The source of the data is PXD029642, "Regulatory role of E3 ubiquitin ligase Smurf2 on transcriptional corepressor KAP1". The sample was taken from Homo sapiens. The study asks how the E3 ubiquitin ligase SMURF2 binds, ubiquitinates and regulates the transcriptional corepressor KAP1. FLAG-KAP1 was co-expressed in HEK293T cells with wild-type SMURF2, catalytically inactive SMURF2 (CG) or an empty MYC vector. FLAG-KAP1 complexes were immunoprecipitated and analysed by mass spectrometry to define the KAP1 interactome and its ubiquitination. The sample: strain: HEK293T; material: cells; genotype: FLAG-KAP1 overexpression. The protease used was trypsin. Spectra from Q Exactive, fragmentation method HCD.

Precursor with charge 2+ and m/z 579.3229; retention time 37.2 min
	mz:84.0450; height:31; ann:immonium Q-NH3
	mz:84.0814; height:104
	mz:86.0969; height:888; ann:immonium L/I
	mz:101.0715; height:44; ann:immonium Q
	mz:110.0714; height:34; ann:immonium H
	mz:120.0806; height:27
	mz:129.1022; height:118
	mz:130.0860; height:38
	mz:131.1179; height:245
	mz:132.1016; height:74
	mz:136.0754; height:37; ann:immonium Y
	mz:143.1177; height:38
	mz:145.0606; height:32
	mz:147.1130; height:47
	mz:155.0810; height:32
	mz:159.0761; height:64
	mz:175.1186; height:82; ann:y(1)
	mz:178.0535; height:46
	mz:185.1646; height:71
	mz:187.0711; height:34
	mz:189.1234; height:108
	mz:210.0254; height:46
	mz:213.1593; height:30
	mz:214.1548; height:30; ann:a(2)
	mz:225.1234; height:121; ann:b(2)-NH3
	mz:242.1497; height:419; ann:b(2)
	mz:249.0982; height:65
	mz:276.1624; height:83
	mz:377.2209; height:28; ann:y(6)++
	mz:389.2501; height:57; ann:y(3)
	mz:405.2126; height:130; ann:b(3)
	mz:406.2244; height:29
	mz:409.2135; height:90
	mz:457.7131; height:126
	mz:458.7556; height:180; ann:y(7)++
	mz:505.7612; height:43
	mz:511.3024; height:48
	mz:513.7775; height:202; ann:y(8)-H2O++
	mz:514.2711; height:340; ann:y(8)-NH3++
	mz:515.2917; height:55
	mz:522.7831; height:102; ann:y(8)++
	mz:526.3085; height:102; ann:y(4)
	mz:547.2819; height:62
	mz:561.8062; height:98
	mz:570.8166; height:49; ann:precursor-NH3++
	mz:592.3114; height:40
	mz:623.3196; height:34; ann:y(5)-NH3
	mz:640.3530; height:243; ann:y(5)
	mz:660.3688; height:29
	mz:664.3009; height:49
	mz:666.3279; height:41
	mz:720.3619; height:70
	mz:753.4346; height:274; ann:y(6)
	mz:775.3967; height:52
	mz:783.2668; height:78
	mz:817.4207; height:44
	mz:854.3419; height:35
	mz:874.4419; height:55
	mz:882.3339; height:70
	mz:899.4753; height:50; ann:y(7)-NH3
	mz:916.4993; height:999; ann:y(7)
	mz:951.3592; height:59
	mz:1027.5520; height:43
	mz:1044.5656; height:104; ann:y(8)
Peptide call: IQYLNHITR [99%]
Modified residues: none
Theoretical neutral mass: 1156.6353 Da
Intensity explained: 65%
Protein: E3 ubiquitin-protein ligase SMURF2 (SMURF2, Q9HAU4)
Observed mass: 1156.631 Da
Order taken from the database: I7-T8